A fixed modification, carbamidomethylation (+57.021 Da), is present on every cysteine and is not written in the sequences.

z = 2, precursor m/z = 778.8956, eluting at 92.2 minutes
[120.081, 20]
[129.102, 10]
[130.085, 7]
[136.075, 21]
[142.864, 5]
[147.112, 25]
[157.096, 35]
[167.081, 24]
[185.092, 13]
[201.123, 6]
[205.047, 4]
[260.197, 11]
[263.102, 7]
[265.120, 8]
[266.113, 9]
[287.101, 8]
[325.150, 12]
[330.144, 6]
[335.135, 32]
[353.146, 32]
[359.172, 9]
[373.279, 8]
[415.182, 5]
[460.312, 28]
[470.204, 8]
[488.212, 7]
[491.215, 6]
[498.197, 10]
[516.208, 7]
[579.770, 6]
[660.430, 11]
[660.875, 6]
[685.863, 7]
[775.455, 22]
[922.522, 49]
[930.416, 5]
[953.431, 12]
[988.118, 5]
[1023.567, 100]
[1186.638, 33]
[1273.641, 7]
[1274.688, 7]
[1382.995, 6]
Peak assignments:
- y1, 147.11
- y2, 260.20
- y3, 373.28
- y4, 460.31
- y6, 660.43
- y7, 775.46
- y8, 922.52
- y9, 1023.57
- y10, 1186.64
- y12++, 685.86
- y1-H2O, 129.10
- y1-NH3, 130.09
- b3-H2O, 266.11
- b4-H2O, 353.15
- b5-H2O, 516.21
- internal PS-CO, 157.10
- internal PS-H2O, 167.08
- internal PS, 185.09
- internal TV, 201.12
- internal FD, 263.10
- internal YT, 265.12
- imm(F), 120.08
- imm(Y), 136.08
Peptide: EGPSYTFDTVSLLK
How sure: 99%
Elemental formula: C71H109N15O24 | Monoisotopic mass: 1555.7770 Da | Error: -0.2 ppm | Matched intensity: 75% | Bonds covered: 10 of 13 | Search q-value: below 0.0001 | From protein: Nicotinate-nucleotide adenylyltransferase (nadD, P54455) | Neutral mass: 1555.777 Da

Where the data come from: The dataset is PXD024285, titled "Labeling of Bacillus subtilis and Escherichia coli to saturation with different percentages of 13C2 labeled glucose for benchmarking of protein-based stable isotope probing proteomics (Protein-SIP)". The study covers Escherichia coli and Bacillus subtilis subsp. subtilis 6051-HGW. Conditions of this sample: strain: ATCC 6051; material: cells; medium: Bacillus minimal medium with glucose; treatment: glucose-2-13C labeling; dose: 0% 13C2 glucose (natural abundance). The peptides result from digestion with trypsin. Fragmentation: HCD; instrument: Q Exactive Plus.